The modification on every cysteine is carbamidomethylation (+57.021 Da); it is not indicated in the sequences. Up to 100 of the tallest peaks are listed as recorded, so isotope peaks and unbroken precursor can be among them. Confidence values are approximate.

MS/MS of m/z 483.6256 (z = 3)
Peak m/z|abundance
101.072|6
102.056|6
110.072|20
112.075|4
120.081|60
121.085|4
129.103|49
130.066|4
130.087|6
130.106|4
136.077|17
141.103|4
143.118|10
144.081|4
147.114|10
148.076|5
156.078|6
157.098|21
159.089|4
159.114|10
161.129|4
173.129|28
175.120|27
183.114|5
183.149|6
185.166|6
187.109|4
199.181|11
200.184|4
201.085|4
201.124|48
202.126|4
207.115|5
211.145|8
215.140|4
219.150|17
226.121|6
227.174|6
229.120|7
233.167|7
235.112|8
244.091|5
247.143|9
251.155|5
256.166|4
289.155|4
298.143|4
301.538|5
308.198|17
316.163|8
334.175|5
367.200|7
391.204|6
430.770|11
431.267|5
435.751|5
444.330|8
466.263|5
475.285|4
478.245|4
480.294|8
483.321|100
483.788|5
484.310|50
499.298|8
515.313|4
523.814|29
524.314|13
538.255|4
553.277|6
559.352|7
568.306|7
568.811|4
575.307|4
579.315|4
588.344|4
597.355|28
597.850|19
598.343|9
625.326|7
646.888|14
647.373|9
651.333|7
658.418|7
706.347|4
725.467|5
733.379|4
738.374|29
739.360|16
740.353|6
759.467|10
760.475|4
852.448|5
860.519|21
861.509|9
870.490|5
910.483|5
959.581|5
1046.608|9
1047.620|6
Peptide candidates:
1. GVVFSVTTVDLK(+28.03)R [0.85]
Modified residues: dimethylation on K12; Monoisotopic mass: 1447.8399 Da; Precursor error: +10.4 ppm; Cleavages seen: 10 of 12; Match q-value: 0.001; From protein: Chloride intracellular channel protein 4 (CLIC4, Q9Y696); Position in protein: 49-61; Protein's organism: Homo sapiens; Measured neutral mass: 1447.855 Da; Residues whose order the peaks leave open: G1-V2, L11-K12
Fragment assignments: 120.08 immonium F, 121.09 immonium F M+1, 129.10 a2, 130.11 a2 M+1, 157.10 b2, 175.12 y1, 256.17 b3, 316.16 int VFS-H2O, 334.18 int VFS, 430.77 y7^2, 444.33 y3, 480.29 y8^2, 484.31 int VDLK(+28.03), 523.81 y9^2, 524.31 y9^2 M+1, 559.35 y4, 588.34 y10-H2O^2, 597.36 y10^2, 646.89 y11^2, 658.42 y5, 759.47 y6, 760.48 y6 M+1, 860.52 y7, 959.58 y8, 1046.61 y9, 1047.62 y9 M+1

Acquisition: Derived from Homo sapiens. The sample: material: kidney biopsy, formalin-fixed paraffin-embedded; clinical group: focal segmental glomerulosclerosis (children). Digestion: trypsin. Instrument: Q Exactive HF; fragmentation: HCD.